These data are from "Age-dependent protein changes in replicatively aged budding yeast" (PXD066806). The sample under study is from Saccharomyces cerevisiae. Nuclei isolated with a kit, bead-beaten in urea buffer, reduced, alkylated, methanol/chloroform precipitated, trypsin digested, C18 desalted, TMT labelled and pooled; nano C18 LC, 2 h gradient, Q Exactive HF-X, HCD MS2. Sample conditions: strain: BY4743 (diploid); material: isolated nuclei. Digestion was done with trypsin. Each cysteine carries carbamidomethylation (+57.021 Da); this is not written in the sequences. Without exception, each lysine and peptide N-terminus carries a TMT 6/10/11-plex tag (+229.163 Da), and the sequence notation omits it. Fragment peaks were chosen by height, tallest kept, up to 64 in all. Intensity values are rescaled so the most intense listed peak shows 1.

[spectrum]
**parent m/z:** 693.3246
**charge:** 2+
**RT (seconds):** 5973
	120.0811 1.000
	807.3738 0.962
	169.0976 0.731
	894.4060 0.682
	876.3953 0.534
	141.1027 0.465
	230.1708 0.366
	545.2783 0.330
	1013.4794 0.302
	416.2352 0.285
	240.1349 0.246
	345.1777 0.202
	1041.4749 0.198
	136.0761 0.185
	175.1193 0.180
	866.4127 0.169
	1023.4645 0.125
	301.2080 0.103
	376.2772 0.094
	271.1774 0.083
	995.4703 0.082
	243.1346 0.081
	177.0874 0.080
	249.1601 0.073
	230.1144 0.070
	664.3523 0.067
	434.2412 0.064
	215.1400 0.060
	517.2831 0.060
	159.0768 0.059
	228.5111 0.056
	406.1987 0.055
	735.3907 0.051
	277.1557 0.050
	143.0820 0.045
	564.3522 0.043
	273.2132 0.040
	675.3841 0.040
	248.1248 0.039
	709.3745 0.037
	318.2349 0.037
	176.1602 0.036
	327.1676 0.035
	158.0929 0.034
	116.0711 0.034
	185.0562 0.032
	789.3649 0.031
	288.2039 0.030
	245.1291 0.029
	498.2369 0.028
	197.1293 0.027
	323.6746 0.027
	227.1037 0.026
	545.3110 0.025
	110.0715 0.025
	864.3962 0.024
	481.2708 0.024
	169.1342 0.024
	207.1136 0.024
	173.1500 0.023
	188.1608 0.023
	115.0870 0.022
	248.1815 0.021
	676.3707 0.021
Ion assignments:
120.0811 → imm. F
807.3738 → b5
169.0976 → int PA
894.4060 → b6
876.3953 → b6-18
141.1027 → int PA-28
230.1708 → tag ion
545.2783 → b3
1013.4794 → a7
416.2352 → b2
240.1349 → int PAA
345.1777 → y4
1041.4749 → b7
866.4127 → a6
1023.4645 → b7-18
301.2080 → b1
177.0874 → y2
230.1144 → y3-18
517.2831 → a3
159.0768 → y2-18
143.0820 → int AA
273.2132 → a1
248.1248 → y3
327.1676 → y4-18
789.3649 → b5-18
245.1291 → int FP
115.0870 → int AA-28
Assignment: ADEFDSFPAAS
Estimated confidence: 0.99
Alternative assignments: none
Modified residues: only the fixed ones
Formula: C59[13C]4H89N12[15N]O22
Intensity explained: 80%
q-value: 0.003
Measured neutral mass: 1384.635 Da
Termini: one end was not made by the enzyme
Residues whose order the peaks leave open: F4-D5, A10-S11